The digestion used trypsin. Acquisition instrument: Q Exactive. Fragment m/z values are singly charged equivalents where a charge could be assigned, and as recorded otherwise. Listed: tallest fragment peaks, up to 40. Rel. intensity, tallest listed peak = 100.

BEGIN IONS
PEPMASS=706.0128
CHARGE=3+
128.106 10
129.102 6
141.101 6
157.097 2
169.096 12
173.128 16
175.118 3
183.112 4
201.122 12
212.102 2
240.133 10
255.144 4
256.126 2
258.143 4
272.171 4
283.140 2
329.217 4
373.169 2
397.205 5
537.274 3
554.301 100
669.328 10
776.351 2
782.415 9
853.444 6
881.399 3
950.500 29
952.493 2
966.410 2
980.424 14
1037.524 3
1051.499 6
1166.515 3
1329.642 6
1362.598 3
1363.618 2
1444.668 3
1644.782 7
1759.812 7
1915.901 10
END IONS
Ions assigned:
| m/z | ion |
|---|---|
| 175.118 | y1 |
| 272.171 | y2 |
| 554.301 | y5 |
| 669.328 | y6 |
| 782.415 | y7 |
| 853.444 | y8 |
| 950.500 | y9 |
| 1037.524 | y10 |
| 1444.668 | y14 |
| 1644.782 | y16 |
| 1759.812 | y17 |
| 1915.901 | y19 |
| 201.122 | b2 |
| 258.143 | b3 |
| 980.424 | b10 |
| 1166.515 | b12 |
| 255.144 | y2-NH3 |
| 537.274 | y5-NH3 |
| 183.112 | b2-H2O |
| 240.133 | b3-H2O |
| 173.128 | a2 |
| 129.102 | int. GV-CO |
| 141.101 | int. PA-CO |
| 157.097 | int. GV |
| 169.096 | int. PA |
| 212.102 | int. PN |
| 256.126 | int. SPA |
| 283.140 | int. PNA |
| 373.169 | int. TGVD |
| 397.205 | int. PAID |
Suggested sequence: VTGVDTVDGNVSPAIDPNAPR with a sodium ion in place of a proton (+21.982 Da) (unlocalised)
How sure: strong
Neutral mass: 2115.017 Da